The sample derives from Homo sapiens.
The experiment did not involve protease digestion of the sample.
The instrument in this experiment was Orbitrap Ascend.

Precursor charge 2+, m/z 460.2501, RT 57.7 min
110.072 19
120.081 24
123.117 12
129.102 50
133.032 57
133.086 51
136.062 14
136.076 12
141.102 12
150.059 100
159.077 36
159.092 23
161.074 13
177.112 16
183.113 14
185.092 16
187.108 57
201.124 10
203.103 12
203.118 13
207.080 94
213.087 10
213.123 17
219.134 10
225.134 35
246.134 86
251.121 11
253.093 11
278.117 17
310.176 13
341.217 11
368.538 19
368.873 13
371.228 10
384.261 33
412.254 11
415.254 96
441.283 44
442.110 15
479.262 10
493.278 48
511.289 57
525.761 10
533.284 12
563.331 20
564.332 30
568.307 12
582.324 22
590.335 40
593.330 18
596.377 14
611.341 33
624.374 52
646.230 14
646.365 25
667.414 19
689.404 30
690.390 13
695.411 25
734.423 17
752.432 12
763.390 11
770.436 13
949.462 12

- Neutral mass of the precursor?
  Multiplying (m/z − 1.00728) by 2 gives a neutral mass of 918.486 Da.

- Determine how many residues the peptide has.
  Peptide length = 9 residues.

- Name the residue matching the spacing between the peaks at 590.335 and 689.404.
  Gap of 99.069 observed, consistent with residue mass 99.068 for valine (V).

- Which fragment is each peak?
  [(150.059, "y1"), (207.080, "y2"), (511.289, "b5-H2O"), (624.374, "b6-H2O"), (590.335, "y6"), (384.261, "internal KALA"), (689.404, "y7"), (695.411, "b7-H2O"), (278.117, "y3"), (770.436, "b8"), (752.432, "b8-H2O"), (203.103, "a2"), (213.087, "b2-H2O")]

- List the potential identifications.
  ETVKALAGM
Confidence: almost certain

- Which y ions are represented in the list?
  y1, y2, y3, y6 and y7.

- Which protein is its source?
  WASP homolog-associated protein with actin, membranes and microtubules (WHAMM, Q8TF30), residues 305 to 313.